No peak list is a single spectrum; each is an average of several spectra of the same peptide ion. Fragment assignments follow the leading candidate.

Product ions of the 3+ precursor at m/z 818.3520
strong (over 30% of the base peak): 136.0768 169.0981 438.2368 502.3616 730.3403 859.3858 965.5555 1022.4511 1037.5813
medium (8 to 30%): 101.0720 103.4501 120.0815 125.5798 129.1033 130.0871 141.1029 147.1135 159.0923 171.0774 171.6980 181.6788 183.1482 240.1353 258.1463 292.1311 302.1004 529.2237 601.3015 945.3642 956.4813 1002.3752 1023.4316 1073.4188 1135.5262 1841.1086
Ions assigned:
  101.0720 Q immonium
  129.1033 y1-H2O
  130.0871 y1-NH3
  136.0768 Y immonium
  147.1135 y1
  159.0923 W immonium
  258.1463 y2-NH3
  292.1311 int YQ
  302.1004 b3
  438.2368 y3
  601.3015 y4
  730.3403 y5
  859.3858 y6
  945.3642 b8
  1002.3752 b9
  1022.4511 y7
  1073.4188 b10
  1135.5262 y8
First choice: N[Deamidated]GEWQN[Deamidated]DVGAASSIYEEYYQK
Confidence in the match: confident, 99%
Runners-up: -
Mods: deamidation on N1 and deamidation on N6 | Chemical formula: C108H149N25O41 | Theoretical neutral mass: 2452.0343 Da | Explained intensity: 61% | Backbone bonds with an ion: 11 of 20 | Species: Escherichia coli | Order not shown by the fragments: N1-E3, W4-V8, A11-S13, Y19-Q20

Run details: Organism of origin: Escherichia coli. MS2 fragmentation method: HCD.